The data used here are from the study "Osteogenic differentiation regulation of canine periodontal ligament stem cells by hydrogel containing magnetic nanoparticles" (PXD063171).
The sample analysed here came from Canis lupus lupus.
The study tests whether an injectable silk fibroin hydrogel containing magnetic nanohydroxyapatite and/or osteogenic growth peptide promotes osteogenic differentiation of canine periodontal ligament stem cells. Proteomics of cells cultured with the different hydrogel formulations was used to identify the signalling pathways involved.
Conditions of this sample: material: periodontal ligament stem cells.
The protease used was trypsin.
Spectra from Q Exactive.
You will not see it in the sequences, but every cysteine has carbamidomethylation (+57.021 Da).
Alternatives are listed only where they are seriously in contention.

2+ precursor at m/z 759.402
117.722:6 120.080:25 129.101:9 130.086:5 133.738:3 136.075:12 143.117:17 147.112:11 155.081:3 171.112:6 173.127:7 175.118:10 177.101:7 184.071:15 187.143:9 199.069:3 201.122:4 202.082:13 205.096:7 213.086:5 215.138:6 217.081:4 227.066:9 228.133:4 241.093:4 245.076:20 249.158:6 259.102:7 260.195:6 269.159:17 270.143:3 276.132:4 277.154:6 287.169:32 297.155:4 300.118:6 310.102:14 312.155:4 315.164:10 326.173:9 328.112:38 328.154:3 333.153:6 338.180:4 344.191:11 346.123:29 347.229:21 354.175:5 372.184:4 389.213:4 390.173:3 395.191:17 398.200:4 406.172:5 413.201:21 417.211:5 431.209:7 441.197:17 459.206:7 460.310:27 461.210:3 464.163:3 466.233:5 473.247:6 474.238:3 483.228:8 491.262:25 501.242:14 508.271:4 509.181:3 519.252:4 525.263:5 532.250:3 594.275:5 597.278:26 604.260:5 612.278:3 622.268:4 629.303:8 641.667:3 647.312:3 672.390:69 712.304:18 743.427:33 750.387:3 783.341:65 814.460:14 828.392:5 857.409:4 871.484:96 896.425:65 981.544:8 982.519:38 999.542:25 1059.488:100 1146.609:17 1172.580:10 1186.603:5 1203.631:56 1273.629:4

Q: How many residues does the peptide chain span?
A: The peptide has 16 residues.

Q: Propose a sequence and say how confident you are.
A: GSGIGFQGAAPDISIK
How sure: very high
Competing matches: none

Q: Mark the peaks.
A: {"120.08": "imm. F", "129.10": "y1-H2O", "130.09": "y1-NH3", "147.11": "y1", "184.07": "b3-H2O", "202.08": "b3", "228.13": "internal GIG", "260.20": "y2", "287.17": "a4", "297.16": "b4-H2O", "315.16": "b4", "333.15": "internal GFQ", "344.19": "a5", "347.23": "y3", "354.18": "b5-H2O", "372.18": "b5", "390.17": "internal GFQG", "413.20": "internal PDIS", "460.31": "y4", "491.26": "a6", "501.24": "b6-H2O", "519.25": "b6", "629.30": "b7-H2O", "647.31": "b7", "672.39": "y6", "743.43": "y7", "750.39": "p-H2O(2+)", "814.46": "y8", "828.39": "b10-H2O", "871.48": "y9", "982.52": "y10-NH3", "999.54": "y10", "1146.61": "y11", "1186.60": "y12-NH3", "1203.63": "y12"}
Likely also present: EDTIYIADMQYR/2 at m/z 759.35, with y1 175.12, b2 245.08, y2 338.18, b3 346.12, b4 459.21, y4 597.28, b5 622.27, y5 712.30, y6 783.34, y7 896.43, y8 1059.49